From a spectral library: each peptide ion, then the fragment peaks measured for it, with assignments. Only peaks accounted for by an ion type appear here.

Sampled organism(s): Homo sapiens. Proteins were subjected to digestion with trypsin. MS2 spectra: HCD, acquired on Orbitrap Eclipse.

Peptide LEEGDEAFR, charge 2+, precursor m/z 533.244
m=120.080 i=69 <immonium F>
m=175.118 i=270 <y1>
m=215.138 i=605 <a2>
m=243.133 i=318 <b2>
m=305.160 i=33 <y2-NH3>
m=393.223 i=120 <y3>
m=522.265 i=240 <y4>
m=637.292 i=83 <y5>
m=694.313 i=484 <y6>
m=805.350 i=97 <y7-H2O>
m=823.355 i=999 <y7>
m=934.388 i=130 <y8-H2O>
m=952.397 i=368 <y8>
Match confidence: near certain, 99%

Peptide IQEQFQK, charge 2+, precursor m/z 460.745
m=120.081 i=586 <immonium F>
m=129.102 i=614 <y1-H2O>
m=130.086 i=248 <y1-NH3>
m=147.112 i=319 <y1>
m=225.124 i=247 <b2-NH3>
m=242.149 i=248 <b2>
m=258.146 i=184 <y2-NH3>
m=275.171 i=194 <y2>
m=276.133 i=222 <int(QF)>
m=395.199 i=377 <y6-H2O++>
m=422.242 i=232 <y3>
m=533.270 i=225 <y4-NH3>
m=661.326 i=238 <y5-H2O>
m=679.335 i=999 <y5>
m=789.385 i=232 <y6-H2O>
m=790.367 i=959 <y6-NH3>
m=807.396 i=861 <y6>
Match confidence: near certain, 99%

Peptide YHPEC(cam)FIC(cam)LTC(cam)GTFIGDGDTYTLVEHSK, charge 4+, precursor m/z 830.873
m=120.081 i=819 <immonium F>
m=129.102 i=154 <y1-H2O>
m=133.043 i=540 <immonium C(cam)>
m=136.075 i=461 <immonium Y>
m=218.060 i=130 <int(C(cam)G)>
m=234.144 i=164 <y2>
m=249.122 i=141 <int(TF)>
m=262.085 i=127 <int(TC(cam))>
m=301.129 i=553 <b2>
m=319.103 i=263 <int(TC(cam)G)>
m=371.202 i=272 <y3>
m=387.132 i=144 <int(PEC(cam))>
m=500.244 i=359 <y4>
m=534.201 i=134 <int(PEC(cam)F)>
m=554.226 i=159 <b8++>
m=599.315 i=404 <y5>
m=687.253 i=227 <b5>
m=711.324 i=260 <y13++>
m=712.393 i=397 <y6>
m=767.868 i=298 <y14++>
m=813.444 i=601 <y7>
m=834.324 i=533 <b6>
m=841.421 i=175 <y15++>
m=919.413 i=194 <a7>
m=920.424 i=217 <y17++>
m=947.396 i=579 <b7>
m=976.504 i=151 <y8>
m=977.514 i=162 <y8 isotope>
m=1000.465 i=155 <y18++>
m=1077.545 i=317 <y9>
m=1107.445 i=329 <b8>
m=1220.523 i=313 <b9>
m=1249.599 i=339 <y11>
m=1303.564 i=150 <b10-H2O>
m=1364.636 i=219 <y12>
m=1421.653 i=999 <y13>
m=1534.726 i=267 <y14>
Match confidence: near certain, 99%